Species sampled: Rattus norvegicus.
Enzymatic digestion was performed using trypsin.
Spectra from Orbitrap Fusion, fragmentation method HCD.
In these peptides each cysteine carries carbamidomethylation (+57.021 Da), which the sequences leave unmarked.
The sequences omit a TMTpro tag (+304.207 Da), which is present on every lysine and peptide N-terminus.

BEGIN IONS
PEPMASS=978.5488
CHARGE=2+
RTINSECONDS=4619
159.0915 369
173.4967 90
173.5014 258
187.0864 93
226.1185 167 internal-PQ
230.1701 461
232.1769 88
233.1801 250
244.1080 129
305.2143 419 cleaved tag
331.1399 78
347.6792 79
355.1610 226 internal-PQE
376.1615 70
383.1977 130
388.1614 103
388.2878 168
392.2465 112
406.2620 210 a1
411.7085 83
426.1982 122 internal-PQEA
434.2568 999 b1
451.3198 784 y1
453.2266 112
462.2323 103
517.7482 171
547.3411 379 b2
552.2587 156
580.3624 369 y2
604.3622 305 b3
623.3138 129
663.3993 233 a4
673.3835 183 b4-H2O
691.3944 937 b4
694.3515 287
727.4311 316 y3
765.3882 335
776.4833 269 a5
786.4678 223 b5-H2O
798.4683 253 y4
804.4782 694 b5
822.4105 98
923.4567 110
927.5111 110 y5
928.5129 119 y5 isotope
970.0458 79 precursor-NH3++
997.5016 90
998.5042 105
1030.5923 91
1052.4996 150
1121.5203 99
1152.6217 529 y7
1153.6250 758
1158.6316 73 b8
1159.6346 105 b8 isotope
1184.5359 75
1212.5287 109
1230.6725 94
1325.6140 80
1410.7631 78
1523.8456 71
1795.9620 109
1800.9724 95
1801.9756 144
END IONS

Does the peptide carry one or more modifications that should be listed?
None.

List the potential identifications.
{"ELGSLPQEAFEK": "confident, 99%"}

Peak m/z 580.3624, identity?
m/z 580.3624: y2, the last 2 residues (EK), charge 1+.

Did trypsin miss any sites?
Zero.

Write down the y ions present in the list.
y1, y2, y3, y4, y5 and y7.

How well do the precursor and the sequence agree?
Error -1.6 ppm vs. calculated m/z 978.5503.